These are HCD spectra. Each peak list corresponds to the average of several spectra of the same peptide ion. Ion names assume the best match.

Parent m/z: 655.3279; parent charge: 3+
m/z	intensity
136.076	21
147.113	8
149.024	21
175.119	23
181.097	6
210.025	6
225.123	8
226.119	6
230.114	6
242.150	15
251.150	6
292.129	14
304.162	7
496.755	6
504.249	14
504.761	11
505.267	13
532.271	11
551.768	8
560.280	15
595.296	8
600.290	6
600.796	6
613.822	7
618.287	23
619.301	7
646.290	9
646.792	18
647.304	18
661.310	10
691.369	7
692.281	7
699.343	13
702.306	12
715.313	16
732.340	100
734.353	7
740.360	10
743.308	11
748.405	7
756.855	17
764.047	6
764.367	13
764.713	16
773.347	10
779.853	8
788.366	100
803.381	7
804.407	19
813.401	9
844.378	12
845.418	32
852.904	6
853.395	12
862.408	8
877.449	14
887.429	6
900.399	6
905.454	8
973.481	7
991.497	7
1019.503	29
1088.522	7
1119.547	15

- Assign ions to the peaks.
  175.119 (y1) | 225.123 (b2-NH3) | 242.150 (b2) | 504.249 (y4) | 551.768 (b9-NH3^2) | 560.280 (b9^2) | 600.290 (y5-H2O) | 618.287 (y5) | 619.301 (y5 iso1) | 715.313 (y6-NH3) | 732.340 (y6) | 748.405 (b6) | 845.418 (y7) | 852.904 (y14-H2O^2) | 853.395 (y14-NH3^2) | 877.449 (b7) | 973.481 (y8) | 991.497 (b8) | 1119.547 (b9)

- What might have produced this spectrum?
  LQQQHLENQINNNSQR
Match confidence: 0.99